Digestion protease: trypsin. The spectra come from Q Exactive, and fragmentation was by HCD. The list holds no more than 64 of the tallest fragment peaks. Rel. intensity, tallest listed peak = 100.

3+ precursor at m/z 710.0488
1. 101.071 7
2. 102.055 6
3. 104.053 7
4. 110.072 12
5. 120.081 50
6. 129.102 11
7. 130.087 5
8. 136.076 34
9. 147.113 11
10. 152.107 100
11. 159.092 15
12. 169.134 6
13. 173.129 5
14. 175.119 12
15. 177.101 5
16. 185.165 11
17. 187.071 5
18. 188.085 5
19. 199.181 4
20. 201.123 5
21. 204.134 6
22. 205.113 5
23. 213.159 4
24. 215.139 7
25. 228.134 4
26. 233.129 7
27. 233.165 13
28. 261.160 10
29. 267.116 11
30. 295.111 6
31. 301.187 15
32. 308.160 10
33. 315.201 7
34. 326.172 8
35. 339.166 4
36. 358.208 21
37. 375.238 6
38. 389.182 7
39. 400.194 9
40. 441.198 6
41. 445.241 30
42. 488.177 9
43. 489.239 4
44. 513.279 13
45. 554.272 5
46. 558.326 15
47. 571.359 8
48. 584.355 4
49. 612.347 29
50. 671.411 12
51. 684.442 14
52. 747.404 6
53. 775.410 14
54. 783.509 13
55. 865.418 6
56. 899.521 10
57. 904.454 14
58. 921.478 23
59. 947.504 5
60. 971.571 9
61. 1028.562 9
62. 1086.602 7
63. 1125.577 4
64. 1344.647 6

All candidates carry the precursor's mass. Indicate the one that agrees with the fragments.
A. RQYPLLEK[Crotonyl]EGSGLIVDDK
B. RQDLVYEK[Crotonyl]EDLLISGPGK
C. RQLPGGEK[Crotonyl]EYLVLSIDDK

Answer: B, RQDLVYEK[Crotonyl]EDLLISGPGK.

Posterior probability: 0.99
Fragment matches: 101.07 = imm Q, 102.06 = imm E, 129.10 = y1-H2O, 130.09 = y1-NH3, 136.08 = imm Y, 147.11 = y1, 204.13 = y2, 301.19 = y3, 358.21 = y4, 400.19 = b3, 441.20 = int(K[Crotonyl]ED), 445.24 = y5, 513.28 = b4, 558.33 = y6, 584.36 = a5, 612.35 = b5, 671.41 = y7, 775.41 = b6, 899.52 = y9, 904.45 = b7, 1028.56 = y10, 1344.65 = b10